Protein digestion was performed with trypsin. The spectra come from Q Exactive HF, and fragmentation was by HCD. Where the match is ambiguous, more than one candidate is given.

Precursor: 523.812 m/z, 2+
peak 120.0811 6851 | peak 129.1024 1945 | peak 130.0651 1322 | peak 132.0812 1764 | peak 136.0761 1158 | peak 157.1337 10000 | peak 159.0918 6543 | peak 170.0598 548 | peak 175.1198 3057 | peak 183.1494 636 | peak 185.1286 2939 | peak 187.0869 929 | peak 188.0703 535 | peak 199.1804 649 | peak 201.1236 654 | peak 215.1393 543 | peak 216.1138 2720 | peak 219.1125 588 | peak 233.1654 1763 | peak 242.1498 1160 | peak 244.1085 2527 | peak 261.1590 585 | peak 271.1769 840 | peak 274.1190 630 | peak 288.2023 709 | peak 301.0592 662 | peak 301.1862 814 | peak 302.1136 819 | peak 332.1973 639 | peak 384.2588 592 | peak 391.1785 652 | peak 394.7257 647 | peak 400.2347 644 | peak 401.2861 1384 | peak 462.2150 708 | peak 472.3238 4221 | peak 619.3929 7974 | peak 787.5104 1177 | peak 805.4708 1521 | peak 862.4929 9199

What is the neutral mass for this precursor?
1045.609 Da, i.e. (m/z − 1.00728) × 2.

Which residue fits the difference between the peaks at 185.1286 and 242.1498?
Gap 57.0212: glycine (G), residue mass 57.0215.

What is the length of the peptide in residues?
Number of residues: 9.

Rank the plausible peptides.
1. ALGWFALLR	very high

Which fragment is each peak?
120.0811 is immonium F | 157.1337 is a2 | 159.0918 is immonium W | 175.1198 is y1 | 185.1286 is b2 | 216.1138 is int(GW-CO) | 219.1125 is int(FA) | 242.1498 is b3 | 244.1085 is int(GW) | 271.1769 is y2-NH3 | 288.2023 is y2 | 332.1973 is int(FAL) | 384.2588 is y3-NH3 | 391.1785 is int(GWF) | 394.7257 is y6-NH3^2 | 401.2861 is y3 | 462.2150 is int(GWFA) | 472.3238 is y4 | 619.3929 is y5 | 805.4708 is y6 | 862.4929 is y7